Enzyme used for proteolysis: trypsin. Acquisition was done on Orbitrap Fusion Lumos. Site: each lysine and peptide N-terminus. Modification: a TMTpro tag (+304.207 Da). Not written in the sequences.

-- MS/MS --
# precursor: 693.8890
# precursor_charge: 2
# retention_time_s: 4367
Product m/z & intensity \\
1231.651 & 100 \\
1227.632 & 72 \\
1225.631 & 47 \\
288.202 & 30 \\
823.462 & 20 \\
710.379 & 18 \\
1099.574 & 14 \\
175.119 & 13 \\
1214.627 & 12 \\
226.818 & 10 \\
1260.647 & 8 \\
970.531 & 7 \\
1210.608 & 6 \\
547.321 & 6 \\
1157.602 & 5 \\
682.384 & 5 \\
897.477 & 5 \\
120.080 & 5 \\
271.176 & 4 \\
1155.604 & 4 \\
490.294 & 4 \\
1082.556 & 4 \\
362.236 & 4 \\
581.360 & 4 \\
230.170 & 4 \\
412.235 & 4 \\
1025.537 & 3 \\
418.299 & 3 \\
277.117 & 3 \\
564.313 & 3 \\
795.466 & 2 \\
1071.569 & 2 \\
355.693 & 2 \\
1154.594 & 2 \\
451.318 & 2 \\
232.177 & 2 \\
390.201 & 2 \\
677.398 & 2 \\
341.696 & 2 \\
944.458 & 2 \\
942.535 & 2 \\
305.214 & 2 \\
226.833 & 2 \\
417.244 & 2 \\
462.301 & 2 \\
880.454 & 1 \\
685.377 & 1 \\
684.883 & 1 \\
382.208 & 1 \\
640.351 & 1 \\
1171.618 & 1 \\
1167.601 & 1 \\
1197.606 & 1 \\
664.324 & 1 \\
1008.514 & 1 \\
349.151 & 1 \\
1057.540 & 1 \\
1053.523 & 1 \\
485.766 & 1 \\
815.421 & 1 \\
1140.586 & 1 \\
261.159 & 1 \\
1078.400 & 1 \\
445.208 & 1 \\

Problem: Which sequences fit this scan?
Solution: GQGYLFELR
Probability correct: 0.99
Could also be: none close

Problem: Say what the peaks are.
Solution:
y2	288.202
b5	823.462
b4	710.379
b7	1099.574
y1	175.119
b6	970.531
b3	547.321
a4	682.384
y7	897.477
immonium F	120.080
y2-NH3	271.176
b2	490.294
b7-NH3	1082.556
b1	362.236
y8	1025.537
y4	564.313
a5	795.466
int. LFE	390.201
y5	677.398
a6	942.535
cleaved tag	305.214
y3	417.244
a2	462.301
y7-NH3	880.454
p-NH3++	685.377
p-H2O++	684.883
y8-NH3	1008.514
int. QGY	349.151